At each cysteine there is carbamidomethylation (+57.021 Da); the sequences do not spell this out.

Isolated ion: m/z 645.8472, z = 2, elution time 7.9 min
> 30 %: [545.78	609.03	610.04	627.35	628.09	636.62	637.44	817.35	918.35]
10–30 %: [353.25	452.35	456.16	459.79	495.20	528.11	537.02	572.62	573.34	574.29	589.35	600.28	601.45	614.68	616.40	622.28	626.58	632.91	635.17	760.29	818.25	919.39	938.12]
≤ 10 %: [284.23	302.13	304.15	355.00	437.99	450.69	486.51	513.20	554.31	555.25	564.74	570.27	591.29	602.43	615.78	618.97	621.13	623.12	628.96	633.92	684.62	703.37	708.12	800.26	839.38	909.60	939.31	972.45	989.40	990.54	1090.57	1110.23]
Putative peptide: SLTATGGNHVTAR[+6.0201]
Probability: 99%
Other candidates: none
Modified residues: a heavy SILAC label on R13
Formula: C46[13C]6H89N19O19
Calculated mass: 1289.6783 Da
Precursor mass error: +1.2 ppm
Intensity explained: 43%
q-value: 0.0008
Measured neutral mass: 1289.680 Da
Residues whose order the peaks leave open: S1-L2, T11-R13
Peaks accounted for: 284.23 b3-H2O | 302.13 b3 | 353.25 y3 | 355.00 b4-H2O | 452.35 y4 | 456.16 b5-H2O | 459.79 y9(2+) | 495.20 y10(2+) | 513.20 b6-H2O | 545.78 y11(2+) | 570.27 b7-H2O | 589.35 y5 | 636.62 precursor-H2O(2+) | 703.37 y6 | 760.29 y7 | 800.26 y8-NH3 | 817.35 y8 | 818.25 y8+i | 839.38 b9 | 918.35 y9 | 919.39 y9+i | 972.45 y10-NH3 | 989.40 y10 | 1090.57 y11

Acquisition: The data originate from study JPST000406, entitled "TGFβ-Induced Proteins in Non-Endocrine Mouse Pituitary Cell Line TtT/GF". The sample originates from Mus musculus. The sample: strain: TtT/GF; material: cultured cells; silac mix: vehicle (light) and TGFβ (heavy); fraction: fraction 22. Cleavage enzyme: trypsin. Instrument of acquisition: LTQ Orbitrap. Fragment m/z values are accurate only to about 0.5.